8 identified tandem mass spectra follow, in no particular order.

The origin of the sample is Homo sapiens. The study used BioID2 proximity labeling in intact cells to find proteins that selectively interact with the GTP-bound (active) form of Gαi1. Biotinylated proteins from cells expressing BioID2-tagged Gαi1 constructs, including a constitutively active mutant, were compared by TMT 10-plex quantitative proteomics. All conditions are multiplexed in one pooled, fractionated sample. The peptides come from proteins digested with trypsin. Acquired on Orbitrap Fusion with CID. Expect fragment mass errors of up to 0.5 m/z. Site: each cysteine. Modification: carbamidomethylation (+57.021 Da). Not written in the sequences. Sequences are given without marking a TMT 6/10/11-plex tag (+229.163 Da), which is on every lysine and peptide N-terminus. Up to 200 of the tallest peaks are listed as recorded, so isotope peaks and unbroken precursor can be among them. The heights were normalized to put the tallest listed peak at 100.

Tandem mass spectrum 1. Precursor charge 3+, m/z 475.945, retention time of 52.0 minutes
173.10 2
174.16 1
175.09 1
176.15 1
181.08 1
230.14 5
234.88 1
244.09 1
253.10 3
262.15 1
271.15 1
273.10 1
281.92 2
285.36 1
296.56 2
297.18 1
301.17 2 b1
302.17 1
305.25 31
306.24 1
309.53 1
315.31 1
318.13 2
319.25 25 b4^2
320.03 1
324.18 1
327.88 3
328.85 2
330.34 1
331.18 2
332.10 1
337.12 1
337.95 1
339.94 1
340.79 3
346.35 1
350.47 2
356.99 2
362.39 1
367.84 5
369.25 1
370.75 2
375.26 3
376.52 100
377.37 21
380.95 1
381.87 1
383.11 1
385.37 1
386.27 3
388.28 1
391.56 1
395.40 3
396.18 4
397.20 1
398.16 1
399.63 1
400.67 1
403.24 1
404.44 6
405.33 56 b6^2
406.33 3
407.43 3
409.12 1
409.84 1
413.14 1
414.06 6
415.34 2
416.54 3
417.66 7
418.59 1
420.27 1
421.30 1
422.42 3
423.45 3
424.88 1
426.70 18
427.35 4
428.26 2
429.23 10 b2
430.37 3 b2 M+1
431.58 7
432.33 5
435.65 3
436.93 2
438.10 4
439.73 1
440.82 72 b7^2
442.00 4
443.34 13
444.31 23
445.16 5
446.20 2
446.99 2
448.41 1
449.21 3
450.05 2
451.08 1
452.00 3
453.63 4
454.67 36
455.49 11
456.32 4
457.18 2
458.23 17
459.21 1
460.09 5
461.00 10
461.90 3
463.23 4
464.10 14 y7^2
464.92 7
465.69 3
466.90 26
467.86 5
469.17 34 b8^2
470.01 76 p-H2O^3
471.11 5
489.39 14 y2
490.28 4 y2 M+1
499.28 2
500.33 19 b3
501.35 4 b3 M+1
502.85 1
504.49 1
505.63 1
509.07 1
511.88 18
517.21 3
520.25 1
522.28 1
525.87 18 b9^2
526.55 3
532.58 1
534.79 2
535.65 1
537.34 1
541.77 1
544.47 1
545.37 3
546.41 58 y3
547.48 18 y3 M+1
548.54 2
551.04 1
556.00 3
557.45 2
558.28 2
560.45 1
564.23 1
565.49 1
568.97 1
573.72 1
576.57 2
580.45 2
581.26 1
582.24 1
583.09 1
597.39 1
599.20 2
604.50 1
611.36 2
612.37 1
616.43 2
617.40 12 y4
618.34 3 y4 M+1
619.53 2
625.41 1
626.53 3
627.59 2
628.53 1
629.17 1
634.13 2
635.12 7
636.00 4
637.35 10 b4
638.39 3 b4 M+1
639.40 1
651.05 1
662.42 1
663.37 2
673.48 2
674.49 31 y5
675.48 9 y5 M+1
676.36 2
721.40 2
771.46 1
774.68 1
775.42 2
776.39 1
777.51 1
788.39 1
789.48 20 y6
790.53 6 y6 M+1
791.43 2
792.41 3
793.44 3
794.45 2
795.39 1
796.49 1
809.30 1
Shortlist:
* AQAHDGAGLK, probability 0.99

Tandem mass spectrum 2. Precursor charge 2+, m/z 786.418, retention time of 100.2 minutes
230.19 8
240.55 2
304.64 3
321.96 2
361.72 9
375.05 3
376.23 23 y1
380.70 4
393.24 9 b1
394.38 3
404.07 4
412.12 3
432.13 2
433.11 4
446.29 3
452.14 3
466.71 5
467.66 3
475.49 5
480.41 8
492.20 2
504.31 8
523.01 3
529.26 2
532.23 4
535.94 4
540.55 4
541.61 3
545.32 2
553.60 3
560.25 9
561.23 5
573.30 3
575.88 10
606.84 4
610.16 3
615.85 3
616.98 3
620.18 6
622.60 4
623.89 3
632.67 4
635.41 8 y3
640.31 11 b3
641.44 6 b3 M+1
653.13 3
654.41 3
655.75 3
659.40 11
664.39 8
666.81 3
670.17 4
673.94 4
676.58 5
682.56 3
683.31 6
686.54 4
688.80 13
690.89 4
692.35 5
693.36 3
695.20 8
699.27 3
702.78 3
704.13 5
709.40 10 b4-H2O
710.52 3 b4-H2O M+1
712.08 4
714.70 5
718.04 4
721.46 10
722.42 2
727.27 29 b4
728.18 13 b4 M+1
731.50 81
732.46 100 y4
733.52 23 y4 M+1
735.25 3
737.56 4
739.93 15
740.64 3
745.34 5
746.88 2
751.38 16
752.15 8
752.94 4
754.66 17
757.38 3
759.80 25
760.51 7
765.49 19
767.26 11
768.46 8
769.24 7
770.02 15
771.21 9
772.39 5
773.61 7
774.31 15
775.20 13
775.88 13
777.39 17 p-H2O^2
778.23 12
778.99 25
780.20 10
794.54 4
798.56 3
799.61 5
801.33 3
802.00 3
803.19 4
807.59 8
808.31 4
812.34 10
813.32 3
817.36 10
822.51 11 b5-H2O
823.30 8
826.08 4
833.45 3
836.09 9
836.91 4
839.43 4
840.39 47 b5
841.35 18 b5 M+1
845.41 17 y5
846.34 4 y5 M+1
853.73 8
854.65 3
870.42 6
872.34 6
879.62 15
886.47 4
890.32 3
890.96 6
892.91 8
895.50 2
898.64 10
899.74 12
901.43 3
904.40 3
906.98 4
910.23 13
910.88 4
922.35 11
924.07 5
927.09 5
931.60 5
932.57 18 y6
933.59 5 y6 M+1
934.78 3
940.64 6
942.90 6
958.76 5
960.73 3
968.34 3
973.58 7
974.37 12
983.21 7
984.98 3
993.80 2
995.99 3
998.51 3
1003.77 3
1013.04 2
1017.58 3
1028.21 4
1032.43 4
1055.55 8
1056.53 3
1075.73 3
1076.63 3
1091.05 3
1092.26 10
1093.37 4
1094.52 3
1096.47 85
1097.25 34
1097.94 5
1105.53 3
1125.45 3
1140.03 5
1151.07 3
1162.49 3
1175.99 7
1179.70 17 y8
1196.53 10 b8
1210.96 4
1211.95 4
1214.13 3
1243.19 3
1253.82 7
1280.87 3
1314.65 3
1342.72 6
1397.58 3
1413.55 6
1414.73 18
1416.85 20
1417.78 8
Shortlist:
* YSCSLPCVK, probability 0.99

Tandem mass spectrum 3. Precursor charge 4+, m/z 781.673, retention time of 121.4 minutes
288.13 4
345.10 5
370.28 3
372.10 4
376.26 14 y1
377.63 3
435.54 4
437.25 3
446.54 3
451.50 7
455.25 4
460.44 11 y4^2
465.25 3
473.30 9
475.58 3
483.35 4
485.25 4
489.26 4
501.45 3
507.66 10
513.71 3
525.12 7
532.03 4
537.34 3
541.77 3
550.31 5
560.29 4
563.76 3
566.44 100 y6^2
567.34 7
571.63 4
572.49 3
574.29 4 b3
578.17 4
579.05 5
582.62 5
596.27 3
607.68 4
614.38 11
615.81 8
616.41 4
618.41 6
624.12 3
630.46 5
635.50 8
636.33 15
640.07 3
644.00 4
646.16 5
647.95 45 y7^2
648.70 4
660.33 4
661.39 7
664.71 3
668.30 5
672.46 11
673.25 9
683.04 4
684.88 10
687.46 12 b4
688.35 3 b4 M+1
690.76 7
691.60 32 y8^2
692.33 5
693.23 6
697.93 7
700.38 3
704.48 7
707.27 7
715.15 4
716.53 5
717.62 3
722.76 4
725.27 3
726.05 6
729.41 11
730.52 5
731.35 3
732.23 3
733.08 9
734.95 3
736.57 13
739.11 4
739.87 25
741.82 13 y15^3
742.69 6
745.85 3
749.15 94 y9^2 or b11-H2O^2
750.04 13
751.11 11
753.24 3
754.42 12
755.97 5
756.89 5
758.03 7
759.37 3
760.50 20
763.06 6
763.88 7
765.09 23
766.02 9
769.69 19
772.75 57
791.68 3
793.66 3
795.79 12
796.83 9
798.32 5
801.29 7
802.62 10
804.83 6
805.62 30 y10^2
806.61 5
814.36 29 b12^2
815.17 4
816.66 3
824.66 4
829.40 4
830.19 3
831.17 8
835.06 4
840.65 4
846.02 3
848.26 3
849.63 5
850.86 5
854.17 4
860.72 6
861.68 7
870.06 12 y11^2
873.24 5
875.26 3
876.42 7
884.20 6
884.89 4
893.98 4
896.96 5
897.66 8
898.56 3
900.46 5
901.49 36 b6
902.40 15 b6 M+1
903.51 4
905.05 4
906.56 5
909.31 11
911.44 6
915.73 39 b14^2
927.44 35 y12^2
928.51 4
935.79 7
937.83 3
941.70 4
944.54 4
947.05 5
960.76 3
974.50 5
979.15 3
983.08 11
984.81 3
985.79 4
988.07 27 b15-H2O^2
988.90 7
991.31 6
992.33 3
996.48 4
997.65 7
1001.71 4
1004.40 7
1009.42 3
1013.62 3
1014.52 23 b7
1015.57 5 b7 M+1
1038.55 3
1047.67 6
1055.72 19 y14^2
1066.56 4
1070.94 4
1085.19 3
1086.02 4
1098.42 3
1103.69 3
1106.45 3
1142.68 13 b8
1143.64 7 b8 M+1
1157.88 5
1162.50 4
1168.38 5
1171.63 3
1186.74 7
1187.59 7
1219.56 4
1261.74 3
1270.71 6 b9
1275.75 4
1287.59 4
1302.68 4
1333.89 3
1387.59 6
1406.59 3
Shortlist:
* ESQIDVLQQDELDSYPDSVKK, probability 0.99

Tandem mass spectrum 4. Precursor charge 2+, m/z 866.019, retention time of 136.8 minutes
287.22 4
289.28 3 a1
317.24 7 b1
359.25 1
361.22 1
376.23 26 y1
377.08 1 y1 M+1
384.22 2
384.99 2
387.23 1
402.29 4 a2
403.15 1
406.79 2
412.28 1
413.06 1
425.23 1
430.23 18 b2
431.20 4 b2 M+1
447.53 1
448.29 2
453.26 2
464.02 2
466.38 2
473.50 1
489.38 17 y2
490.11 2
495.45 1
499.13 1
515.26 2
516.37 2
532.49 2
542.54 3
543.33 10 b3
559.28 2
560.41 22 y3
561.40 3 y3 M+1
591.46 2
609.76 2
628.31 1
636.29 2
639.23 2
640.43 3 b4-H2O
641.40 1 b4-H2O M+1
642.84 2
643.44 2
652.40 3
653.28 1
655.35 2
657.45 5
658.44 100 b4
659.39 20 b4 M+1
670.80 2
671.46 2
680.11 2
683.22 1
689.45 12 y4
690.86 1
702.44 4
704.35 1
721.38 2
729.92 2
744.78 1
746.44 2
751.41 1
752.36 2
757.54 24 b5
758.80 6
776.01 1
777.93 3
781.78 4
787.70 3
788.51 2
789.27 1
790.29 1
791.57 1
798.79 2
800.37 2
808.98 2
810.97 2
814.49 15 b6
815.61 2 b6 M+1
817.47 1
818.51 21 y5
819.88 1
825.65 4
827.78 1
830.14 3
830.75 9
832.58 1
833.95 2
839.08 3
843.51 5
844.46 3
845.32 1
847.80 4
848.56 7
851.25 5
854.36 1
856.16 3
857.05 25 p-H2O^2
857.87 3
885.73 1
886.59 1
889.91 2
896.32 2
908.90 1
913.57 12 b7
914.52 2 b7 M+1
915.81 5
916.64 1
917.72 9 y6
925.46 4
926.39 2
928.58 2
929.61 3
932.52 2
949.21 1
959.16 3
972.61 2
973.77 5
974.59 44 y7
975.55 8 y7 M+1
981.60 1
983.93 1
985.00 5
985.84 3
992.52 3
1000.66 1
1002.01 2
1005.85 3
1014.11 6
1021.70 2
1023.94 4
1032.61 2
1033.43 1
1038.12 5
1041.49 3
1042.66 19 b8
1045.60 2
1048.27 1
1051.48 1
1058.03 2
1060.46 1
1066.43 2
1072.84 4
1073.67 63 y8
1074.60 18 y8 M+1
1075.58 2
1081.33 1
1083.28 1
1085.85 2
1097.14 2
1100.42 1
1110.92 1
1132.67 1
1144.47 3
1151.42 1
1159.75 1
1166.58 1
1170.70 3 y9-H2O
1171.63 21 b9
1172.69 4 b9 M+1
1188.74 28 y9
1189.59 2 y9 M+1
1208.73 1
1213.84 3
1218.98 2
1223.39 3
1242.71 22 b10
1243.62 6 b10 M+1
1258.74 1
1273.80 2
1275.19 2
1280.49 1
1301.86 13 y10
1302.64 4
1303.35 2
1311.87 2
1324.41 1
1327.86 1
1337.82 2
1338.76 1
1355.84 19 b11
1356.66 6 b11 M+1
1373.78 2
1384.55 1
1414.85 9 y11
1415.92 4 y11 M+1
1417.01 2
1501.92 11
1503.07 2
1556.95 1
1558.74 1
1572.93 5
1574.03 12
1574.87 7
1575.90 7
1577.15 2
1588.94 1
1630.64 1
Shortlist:
* SILDVGVEEAIK, probability 0.99

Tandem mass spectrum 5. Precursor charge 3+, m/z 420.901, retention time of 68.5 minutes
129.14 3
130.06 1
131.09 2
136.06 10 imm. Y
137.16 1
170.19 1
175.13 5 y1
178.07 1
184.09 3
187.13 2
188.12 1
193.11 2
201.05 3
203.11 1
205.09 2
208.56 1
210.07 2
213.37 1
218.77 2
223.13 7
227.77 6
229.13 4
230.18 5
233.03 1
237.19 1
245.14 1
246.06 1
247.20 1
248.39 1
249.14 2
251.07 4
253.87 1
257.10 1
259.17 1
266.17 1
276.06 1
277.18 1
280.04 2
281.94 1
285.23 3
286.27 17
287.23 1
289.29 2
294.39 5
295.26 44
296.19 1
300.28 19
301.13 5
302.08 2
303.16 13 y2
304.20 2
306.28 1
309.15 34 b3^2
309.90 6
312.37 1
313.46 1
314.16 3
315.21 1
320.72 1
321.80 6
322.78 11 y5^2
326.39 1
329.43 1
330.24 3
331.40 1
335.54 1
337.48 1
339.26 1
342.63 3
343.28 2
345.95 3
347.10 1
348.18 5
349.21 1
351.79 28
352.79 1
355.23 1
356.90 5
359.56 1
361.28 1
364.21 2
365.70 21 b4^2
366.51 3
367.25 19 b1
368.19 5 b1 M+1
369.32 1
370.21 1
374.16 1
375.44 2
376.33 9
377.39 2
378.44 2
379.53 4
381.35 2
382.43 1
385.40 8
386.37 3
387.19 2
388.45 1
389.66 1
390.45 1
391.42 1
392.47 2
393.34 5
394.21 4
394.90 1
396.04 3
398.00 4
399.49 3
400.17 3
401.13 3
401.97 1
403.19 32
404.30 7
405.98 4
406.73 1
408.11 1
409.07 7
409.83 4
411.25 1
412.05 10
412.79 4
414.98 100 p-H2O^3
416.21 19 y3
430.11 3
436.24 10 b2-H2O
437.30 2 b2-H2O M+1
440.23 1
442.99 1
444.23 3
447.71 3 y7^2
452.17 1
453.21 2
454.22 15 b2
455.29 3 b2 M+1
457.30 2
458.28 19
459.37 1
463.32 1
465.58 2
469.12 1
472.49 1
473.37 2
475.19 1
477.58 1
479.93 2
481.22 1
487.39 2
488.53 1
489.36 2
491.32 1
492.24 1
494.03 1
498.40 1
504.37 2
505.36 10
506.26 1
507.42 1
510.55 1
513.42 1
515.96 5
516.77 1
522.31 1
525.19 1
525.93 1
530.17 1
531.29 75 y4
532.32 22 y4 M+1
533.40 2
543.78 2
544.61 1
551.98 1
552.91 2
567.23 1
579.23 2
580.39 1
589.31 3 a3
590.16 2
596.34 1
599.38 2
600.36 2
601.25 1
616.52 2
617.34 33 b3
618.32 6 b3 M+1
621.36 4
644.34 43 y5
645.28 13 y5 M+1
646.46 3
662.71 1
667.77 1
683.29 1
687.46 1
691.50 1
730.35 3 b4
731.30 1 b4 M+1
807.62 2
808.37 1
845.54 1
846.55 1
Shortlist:
* HSYIDLQR, probability 0.99

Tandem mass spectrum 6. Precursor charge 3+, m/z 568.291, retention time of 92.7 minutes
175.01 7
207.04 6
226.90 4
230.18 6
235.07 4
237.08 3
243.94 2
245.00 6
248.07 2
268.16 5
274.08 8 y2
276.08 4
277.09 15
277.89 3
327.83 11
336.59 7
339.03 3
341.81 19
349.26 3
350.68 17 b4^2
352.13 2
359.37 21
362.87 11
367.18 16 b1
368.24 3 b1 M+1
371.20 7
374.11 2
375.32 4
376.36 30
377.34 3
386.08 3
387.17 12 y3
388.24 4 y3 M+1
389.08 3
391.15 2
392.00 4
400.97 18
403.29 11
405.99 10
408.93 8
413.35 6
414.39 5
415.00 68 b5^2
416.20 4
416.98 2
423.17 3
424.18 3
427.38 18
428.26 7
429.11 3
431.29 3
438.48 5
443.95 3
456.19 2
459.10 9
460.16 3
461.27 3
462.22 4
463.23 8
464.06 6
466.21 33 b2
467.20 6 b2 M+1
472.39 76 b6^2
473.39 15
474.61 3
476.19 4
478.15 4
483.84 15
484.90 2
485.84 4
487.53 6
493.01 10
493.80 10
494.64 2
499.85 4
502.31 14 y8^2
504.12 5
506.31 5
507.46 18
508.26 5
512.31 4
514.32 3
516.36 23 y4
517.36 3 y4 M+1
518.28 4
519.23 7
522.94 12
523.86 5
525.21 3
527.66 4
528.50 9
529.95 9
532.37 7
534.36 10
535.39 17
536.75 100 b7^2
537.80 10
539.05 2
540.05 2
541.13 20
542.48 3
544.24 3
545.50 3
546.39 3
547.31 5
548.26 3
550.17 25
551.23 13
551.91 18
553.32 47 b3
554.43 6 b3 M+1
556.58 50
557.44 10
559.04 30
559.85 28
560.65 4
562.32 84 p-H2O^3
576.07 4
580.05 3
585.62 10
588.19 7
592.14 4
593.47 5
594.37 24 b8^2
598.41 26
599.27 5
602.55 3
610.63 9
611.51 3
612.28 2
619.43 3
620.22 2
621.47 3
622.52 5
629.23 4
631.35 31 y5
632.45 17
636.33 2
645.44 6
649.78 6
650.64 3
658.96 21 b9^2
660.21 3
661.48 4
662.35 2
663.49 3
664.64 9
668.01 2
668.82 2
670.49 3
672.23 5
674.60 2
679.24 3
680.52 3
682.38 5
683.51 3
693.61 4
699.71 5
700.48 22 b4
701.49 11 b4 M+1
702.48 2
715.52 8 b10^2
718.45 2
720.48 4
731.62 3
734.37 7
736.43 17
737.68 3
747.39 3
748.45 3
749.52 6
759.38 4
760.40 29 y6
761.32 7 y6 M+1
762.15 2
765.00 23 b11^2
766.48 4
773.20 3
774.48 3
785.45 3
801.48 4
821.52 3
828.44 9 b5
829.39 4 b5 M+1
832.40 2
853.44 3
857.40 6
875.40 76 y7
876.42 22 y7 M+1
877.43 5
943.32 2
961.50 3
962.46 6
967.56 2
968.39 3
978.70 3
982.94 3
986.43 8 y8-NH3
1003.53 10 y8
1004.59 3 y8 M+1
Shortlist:
* HVSFQDEDEIVR, probability 0.99

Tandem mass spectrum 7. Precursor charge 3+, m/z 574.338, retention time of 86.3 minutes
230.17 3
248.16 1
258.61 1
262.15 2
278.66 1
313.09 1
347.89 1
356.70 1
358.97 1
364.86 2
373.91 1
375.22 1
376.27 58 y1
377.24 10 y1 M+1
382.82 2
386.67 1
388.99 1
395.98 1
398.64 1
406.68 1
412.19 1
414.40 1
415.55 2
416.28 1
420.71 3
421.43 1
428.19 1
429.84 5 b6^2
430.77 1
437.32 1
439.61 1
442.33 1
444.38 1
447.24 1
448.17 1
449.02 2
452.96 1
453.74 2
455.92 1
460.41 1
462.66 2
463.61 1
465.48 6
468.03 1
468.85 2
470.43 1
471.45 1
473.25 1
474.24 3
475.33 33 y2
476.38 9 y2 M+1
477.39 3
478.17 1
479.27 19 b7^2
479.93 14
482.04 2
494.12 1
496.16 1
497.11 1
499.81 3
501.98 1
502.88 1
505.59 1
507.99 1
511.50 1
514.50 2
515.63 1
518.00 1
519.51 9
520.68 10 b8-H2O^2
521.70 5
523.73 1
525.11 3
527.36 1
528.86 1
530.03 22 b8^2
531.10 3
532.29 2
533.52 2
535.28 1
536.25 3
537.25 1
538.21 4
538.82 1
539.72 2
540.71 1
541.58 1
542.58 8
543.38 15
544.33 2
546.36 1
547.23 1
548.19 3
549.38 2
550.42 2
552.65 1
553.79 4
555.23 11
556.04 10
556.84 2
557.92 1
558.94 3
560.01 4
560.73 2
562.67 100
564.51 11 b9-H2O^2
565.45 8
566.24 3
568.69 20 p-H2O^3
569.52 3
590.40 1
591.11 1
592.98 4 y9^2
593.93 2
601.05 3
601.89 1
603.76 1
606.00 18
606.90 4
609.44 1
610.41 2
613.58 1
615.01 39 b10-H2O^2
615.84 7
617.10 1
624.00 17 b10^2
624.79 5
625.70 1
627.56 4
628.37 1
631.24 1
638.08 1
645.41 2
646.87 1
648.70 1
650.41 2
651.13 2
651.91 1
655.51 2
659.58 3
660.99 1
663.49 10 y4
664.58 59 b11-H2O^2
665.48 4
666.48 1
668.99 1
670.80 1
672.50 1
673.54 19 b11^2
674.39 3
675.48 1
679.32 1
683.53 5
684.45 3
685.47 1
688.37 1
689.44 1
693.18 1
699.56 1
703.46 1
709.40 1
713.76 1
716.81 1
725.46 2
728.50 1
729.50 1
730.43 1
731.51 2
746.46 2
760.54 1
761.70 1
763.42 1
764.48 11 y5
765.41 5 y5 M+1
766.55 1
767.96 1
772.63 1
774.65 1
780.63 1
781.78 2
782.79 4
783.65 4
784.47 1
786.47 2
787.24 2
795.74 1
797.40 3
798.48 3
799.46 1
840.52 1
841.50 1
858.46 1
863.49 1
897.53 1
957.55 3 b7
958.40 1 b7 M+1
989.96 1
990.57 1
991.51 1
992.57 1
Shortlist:
* IHGSSFVTSTVK, probability 0.98

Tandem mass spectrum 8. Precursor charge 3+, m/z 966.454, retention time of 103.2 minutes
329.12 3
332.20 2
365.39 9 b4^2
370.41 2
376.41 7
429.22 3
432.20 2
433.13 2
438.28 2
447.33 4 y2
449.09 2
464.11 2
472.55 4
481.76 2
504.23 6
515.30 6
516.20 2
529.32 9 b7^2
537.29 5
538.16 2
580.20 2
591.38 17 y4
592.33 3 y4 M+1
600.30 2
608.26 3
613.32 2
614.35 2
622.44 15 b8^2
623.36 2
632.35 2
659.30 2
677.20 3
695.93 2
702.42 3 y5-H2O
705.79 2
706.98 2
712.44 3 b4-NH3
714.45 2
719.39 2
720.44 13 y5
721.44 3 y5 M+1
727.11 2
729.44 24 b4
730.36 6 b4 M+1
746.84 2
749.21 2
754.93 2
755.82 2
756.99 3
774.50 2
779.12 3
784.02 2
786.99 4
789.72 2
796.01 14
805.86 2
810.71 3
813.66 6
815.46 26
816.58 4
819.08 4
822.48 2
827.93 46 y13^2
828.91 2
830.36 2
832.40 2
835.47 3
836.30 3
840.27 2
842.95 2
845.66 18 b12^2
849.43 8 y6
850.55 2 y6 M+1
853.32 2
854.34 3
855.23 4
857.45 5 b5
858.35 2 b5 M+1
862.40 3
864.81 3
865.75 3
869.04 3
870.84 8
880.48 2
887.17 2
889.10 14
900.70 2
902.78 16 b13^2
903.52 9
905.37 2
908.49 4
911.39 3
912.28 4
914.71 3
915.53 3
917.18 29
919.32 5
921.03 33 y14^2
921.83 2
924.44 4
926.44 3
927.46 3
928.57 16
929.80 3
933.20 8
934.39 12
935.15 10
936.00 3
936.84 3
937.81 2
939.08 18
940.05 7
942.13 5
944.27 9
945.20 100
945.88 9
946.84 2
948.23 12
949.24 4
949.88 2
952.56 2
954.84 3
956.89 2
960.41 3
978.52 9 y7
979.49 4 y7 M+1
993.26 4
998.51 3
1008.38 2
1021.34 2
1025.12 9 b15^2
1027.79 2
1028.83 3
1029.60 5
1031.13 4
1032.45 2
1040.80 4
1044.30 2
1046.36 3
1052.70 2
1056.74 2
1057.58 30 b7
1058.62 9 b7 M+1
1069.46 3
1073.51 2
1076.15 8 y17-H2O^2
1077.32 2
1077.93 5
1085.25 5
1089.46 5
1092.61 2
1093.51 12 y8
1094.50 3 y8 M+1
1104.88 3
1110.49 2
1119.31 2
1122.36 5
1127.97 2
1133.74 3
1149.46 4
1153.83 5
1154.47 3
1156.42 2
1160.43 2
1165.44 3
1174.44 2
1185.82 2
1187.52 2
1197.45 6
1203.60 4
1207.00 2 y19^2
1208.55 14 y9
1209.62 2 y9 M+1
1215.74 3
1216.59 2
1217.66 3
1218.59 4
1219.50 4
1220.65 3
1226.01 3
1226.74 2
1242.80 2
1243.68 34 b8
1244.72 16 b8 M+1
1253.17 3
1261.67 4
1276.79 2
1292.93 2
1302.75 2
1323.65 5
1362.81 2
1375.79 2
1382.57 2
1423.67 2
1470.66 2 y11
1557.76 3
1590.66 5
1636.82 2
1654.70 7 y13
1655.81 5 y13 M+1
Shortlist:
* RVEDQSIWPSM[+15.9949]DDDEEESGAK, probability 0.99